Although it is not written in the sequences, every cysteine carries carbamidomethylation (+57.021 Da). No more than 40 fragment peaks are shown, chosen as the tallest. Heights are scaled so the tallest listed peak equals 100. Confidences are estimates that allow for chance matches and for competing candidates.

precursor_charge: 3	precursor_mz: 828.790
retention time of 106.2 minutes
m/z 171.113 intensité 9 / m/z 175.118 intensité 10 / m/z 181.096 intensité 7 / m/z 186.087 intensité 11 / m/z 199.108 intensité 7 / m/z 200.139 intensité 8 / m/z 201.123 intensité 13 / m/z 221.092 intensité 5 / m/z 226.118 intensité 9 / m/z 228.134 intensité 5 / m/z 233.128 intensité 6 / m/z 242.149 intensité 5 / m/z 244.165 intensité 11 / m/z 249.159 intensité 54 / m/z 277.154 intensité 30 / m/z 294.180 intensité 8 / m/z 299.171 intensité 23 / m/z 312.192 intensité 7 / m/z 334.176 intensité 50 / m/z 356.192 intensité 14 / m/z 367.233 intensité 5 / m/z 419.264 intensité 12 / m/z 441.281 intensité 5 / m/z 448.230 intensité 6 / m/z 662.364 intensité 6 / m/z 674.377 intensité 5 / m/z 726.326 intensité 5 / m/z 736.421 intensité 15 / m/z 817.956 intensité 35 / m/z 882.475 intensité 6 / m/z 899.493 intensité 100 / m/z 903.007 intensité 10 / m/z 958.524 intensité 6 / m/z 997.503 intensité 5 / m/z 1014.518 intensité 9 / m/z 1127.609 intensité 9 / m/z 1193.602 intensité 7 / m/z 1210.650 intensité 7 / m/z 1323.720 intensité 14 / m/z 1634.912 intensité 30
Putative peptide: unidentified

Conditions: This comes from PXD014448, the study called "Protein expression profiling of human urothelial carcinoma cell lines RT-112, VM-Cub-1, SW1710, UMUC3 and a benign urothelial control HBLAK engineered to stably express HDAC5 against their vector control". The sample analysed here came from Homo sapiens. Recorded for this sample: strain: UM-UC-3; material: cultured cells; genotype: empty vector control; health: urothelial carcinoma; medium: DMEM GlutaMAX with 10% fetal calf serum. Digestion enzyme: trypsin. The spectra come from Q Exactive, and fragmentation was by HCD.